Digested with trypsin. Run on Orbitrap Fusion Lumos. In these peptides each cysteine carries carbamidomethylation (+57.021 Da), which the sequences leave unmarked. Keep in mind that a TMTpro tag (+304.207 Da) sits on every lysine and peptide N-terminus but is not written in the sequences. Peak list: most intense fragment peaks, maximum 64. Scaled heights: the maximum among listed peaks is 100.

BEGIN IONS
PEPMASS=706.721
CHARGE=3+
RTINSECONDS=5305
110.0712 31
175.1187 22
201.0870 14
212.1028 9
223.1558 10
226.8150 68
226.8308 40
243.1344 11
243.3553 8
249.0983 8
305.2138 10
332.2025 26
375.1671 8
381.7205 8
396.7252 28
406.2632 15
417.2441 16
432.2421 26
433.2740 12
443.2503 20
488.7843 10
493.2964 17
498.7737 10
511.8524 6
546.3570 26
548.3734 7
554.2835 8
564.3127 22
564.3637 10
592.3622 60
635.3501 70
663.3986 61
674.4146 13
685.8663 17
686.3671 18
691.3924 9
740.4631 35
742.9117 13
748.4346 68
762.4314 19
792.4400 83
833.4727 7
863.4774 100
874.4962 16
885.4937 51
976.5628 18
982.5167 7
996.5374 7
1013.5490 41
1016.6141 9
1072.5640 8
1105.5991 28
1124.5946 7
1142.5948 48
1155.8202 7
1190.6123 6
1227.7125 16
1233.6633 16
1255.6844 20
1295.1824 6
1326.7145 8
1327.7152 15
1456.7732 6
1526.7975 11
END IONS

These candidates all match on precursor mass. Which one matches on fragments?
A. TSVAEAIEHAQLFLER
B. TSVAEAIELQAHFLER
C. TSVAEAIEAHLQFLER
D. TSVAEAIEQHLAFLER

TSVAEAIEQHLAFLER, choice D. b and y ions matched in the spectrum: 16 for A, 16 for B, 16 for C and 22 for D.

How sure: confident
Ion assignments:
  175.1187 y1
  417.2441 y3
  564.3127 y4
  635.3501 y5
  748.4346 y6
  885.4937 y7
  443.2503 y7^2
  1013.5490 y8
  1142.5948 y9
  1255.6844 y10
  1326.7145 y11
  1526.7975 y13
  406.2632 b1
  493.2964 b2
  592.3622 b3
  663.3986 b4
  792.4400 b5
  863.4774 b6
  976.5628 b7
  1105.5991 b8
  1233.6633 b9
  685.8663 b10^2
  564.3637 a3
  201.0870 internal AE
  243.1344 internal IE
  110.0712 imm(H)
  305.2138 whole tag
  686.3671 b10^2 isotope